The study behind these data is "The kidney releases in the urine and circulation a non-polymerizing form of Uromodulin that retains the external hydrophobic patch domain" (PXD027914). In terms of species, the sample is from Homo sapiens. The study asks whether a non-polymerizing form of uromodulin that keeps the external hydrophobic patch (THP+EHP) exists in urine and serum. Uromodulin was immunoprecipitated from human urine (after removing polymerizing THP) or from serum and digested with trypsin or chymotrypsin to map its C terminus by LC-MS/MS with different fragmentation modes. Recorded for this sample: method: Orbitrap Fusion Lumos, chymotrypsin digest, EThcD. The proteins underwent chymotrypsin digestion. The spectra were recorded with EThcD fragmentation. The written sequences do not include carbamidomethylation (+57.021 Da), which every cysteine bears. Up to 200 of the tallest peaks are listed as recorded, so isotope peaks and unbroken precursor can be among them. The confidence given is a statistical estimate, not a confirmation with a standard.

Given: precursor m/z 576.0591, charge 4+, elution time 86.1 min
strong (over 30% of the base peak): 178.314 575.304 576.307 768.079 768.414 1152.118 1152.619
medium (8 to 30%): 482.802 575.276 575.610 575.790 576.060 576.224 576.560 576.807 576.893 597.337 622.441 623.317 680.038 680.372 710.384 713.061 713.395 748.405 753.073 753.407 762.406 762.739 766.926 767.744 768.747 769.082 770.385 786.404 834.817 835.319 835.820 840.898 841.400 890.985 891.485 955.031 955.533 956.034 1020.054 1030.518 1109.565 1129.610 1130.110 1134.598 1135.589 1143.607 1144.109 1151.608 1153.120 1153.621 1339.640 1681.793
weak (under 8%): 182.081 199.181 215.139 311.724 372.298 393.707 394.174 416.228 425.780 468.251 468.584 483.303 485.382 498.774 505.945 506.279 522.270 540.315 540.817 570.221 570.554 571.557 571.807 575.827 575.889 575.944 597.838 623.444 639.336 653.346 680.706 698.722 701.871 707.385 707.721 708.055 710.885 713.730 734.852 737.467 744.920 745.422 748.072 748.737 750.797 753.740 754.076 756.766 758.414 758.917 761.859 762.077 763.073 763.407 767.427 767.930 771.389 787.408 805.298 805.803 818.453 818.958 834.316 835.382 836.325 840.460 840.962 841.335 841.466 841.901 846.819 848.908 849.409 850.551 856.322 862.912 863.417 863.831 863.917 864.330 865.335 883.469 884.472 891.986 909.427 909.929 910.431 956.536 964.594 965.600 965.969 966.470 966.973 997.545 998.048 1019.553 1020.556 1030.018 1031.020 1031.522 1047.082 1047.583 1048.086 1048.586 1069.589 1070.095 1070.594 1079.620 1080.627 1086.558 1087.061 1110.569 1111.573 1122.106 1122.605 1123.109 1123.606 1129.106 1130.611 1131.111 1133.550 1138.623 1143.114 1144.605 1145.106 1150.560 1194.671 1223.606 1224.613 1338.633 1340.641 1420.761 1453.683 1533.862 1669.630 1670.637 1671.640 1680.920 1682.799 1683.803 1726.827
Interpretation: IIKIHDINDNEPIFTKEVY (99%)
Molecular formula: C106H165N25O32
Bond coverage: 18 of 18
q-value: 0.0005
Protein's organism: Homo sapiens
Neutral mass: 2300.207 Da
Assignments:
182.081	y1
199.181	a2
311.724	c5(2+)
372.298	c3
393.707	y6(2+)
394.174	z3
425.780	c7(2+)
468.251	b12(3+)
468.584	b12(3+) M+1
482.802	c8(2+)
483.303	c8(2+) M+1
485.382	c4
498.774	y8(2+)
505.945	b13(3+)
506.279	b13(3+) M+1
522.270	z4
540.315	c9(2+)
540.817	c9(2+) M+1
571.557	prec-H2O(4+)
571.807	prec-NH3(4+)
576.060	prec(4+)
597.337	c10(2+)
597.838	c10(2+) M+1
622.441	c5
623.317	z5
623.444	c5 M+1
639.336	y5
653.346	b11(2+)
680.038	c17(3+)
680.372	c17(3+) M+1
680.706	c17(3+) M+2
701.871	b12(2+)
707.385	b18(3+)
707.721	b18(3+) M+1
708.055	b18(3+) M+2
710.384	c12(2+)
710.885	c12(2+) M+1
713.061	c18(3+)
713.395	c18(3+) M+1
713.730	c18(3+) M+2
734.852	y12(2+)
737.467	c6
767.744	prec(3+)
770.385	z6
771.389	z6+H
786.404	y6
787.408	y6 M+1
840.460	c14(2+)
840.898	z14(2+)
840.962	c14(2+) M+1
841.400	z14(2+) M+1
841.466	c14(2+) M+2
841.901	z14(2+) M+2
848.908	y14(2+)
849.409	y14(2+) M+1
850.551	c7
883.469	z7
884.472	z7+H
890.985	c15(2+)
891.485	c15(2+) M+1
891.986	c15(2+) M+2
909.427	z15(2+)
909.929	z15(2+) M+1
910.431	z15(2+) M+2
955.031	c16(2+)
955.533	c16(2+) M+1
956.034	c16(2+) M+2
956.536	c16(2+) M+3
964.594	c8
965.600	c8 M+1
965.969	z16(2+)
966.470	z16(2+) M+1
966.973	z16(2+) M+2
1019.553	c17(2+)
1020.054	c17(2+) M+1
1020.556	c17(2+) M+2
1030.018	z17(2+)
1030.518	z17(2+) M+1
1031.020	z17(2+) M+2
1031.522	z17(2+) M+3
1079.620	c9
1080.627	c9 M+1
1086.558	z18(2+)
1087.061	z18(2+) M+1
1109.565	z9
1110.569	z9+H
1111.573	z9+H M+1
1223.606	z10
1224.613	z10+H
1338.633	z11
1339.640	z11+H
1340.641	z11+H M+1
1453.683	z12+H
1681.793	z14+H
1682.799	z14+H M+1
1683.803	z14+H M+2